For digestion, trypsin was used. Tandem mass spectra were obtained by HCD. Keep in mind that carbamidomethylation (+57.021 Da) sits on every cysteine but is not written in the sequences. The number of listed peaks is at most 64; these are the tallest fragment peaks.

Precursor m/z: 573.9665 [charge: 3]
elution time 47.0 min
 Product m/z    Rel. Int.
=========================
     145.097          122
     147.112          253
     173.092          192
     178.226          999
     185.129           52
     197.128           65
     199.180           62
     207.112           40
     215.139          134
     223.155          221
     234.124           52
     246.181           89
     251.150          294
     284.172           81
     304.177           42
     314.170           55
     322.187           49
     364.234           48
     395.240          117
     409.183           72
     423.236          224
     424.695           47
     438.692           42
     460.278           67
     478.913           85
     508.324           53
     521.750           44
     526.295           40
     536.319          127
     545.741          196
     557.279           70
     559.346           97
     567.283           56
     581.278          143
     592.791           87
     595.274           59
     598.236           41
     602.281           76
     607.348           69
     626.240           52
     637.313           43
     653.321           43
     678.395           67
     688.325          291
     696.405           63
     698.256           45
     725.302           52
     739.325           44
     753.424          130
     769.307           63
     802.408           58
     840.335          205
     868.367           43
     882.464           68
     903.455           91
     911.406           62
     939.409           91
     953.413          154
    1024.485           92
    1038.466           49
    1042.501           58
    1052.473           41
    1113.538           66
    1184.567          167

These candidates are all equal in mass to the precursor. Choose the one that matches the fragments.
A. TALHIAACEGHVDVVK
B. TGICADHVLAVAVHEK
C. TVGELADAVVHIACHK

A, i.e. TALHIAACEGHVDVVK. Tally of matched b and y ions: 20 for A, 3 for B and 2 for C.

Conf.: firm
What each peak is: 145.10 a2 | 147.11 y1 | 173.09 b2 | 246.18 y2 | 314.17 internal VDV | 322.19 internal ALH | 364.23 internal LHI | 395.24 a4 | 409.18 internal GHVD | 423.24 b4 | 460.28 y4 | 478.91 y13+++ | 508.32 a5 | 521.75 y9++ | 536.32 b5 | 557.28 y10++ | 559.35 y5 | 581.28 b11++ | 592.79 y11++ | 678.40 b7 | 688.33 b13++ | 696.41 y6 | 753.42 y7 | 882.46 y8 | 1024.49 b10 | 1042.50 y9 | 1113.54 y10 | 1184.57 y11